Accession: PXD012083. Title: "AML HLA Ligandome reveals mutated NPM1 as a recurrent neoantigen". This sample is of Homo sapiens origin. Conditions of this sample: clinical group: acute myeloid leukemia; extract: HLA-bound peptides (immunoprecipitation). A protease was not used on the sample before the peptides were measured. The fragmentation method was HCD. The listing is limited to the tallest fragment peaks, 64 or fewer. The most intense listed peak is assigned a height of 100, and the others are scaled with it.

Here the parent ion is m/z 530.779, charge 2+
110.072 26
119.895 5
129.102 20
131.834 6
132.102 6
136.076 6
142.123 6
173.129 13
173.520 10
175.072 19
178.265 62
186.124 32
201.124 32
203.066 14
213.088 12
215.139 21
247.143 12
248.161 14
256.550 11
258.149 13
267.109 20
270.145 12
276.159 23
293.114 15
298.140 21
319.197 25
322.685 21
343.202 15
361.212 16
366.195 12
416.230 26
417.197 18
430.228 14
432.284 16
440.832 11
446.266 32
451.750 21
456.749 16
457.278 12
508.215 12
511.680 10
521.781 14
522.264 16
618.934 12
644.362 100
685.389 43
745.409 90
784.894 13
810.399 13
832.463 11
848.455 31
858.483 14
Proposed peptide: DSITPDIATK
Confidence: 99%
Modifications: none; Molecular formula: C45H77N11O18; Theoretical neutral mass: 1059.5448 Da; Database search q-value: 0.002; Source protein: Zinc finger protein 800 (ZNF800, Q2TB10); Protein's organism: Homo sapiens; Observed mass: 1059.543 Da; Order not shown by the fragments: D1-S2, P5-D6, T9-K10
Peaks accounted for: 129.102 is y1-18; 175.072 is a2; 203.066 is b2; 248.161 is y2; 298.140 is b3-18; 319.197 is y3; 322.685 is y6^2; 417.197 is b4; 432.284 is y4; 521.781 is parent-18^2; 522.264 is parent-17^2; 644.362 is y6; 745.409 is y7; 858.483 is y8